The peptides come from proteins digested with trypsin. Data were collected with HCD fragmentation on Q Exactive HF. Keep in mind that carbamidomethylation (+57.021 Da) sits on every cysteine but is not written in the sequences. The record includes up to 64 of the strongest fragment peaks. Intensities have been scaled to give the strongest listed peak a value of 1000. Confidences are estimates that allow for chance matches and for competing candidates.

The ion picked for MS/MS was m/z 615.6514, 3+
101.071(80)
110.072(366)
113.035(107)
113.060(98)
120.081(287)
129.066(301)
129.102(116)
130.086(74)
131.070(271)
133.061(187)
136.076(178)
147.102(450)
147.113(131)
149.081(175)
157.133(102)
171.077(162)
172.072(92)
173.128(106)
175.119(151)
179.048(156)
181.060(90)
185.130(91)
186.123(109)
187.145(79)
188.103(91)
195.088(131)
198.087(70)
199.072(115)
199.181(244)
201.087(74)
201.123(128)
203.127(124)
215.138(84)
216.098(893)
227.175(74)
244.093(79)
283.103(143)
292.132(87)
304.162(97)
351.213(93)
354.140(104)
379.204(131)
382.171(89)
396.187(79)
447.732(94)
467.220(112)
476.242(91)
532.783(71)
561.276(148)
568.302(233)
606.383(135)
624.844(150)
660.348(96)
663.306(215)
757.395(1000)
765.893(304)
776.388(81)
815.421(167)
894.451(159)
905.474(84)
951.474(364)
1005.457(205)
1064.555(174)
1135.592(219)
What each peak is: internal GA-CO = 101.071, Imm-H = 110.072, internal GA = 129.066, internal AI-CO = 157.133, internal GN = 172.072, y1 = 175.119, internal AI = 185.130, a2 = 188.103, internal GH = 195.088, b2-H2O = 198.087, b2-NH3 = 199.072, b2 = 216.098, internal N(-nh3)GGA = 283.103, y8²⁺ = 379.204, y9²⁺ = 447.732, y10²⁺ = 476.242, y11²⁺ = 532.783, y6 = 561.276, y12²⁺ = 568.302, y13²⁺ = 624.844, y7 = 660.348, y8 = 757.395, y17²⁺ = 765.893, y18²⁺ = 815.421, b10 = 894.451, b11 = 951.474, y11 = 1064.555, y12 = 1135.592
Suggested sequence: TNVN(-nh3)GGAIALGHPVGASGNR
Confidence: moderate
Alternative assignments: none found
Measured neutral mass: 1843.932 Da